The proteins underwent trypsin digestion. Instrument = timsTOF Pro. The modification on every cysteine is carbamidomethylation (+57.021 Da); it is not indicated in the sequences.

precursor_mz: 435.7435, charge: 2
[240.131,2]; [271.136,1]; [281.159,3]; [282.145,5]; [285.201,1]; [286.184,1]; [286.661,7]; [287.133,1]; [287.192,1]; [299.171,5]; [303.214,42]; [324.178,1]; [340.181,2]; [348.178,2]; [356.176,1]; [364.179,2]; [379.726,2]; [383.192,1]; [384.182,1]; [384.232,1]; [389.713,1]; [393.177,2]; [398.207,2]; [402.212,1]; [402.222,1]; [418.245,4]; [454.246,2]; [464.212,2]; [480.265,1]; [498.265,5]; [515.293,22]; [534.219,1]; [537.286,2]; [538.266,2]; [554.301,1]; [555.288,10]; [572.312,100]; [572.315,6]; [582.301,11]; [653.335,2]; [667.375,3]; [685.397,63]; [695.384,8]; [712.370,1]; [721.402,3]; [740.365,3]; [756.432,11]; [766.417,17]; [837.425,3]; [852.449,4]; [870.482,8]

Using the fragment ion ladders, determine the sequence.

Neutral mass 869.472 Da (precursor m/z 435.7435, 2+).

Series: y; read from: C-terminus; start: water plus a proton (19.018):
y2 303.214: +284.196 = a gap that may be K + R (this step gives no order)
y3 418.245: +115.031 = D
y4 515.293: +97.048 = P
y5 572.315: +57.022 = G
y6 685.397: +113.082 = L/I
y7 756.432: +71.035 = A
Interval from the last y ion to the full peptide (MH+): 114.05 = N

That gives NALGPD[284.196]; these steps do not settle the rest. Mass does not tell L from I, so L stands for either.

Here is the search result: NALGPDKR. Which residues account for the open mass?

Gap 284.196 -> KR (284.196)
Calculated mass 869.472 Da; observed 869.472 Da.

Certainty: 99%
Labelled peaks: 281.16: b3-H2O; 282.15: b3-NH3; 285.20: y2-H2O; 286.18: y2-NH3; 286.66: y5++; 299.17: b3; 303.21: y2; 383.19: internal LGPD; 418.25: y3; 498.27: y4-NH3; 515.29: y4; 554.30: y5-H2O; 555.29: y5-NH3; 572.32: y5; 685.40: y6; 756.43: y7; 870.48: parent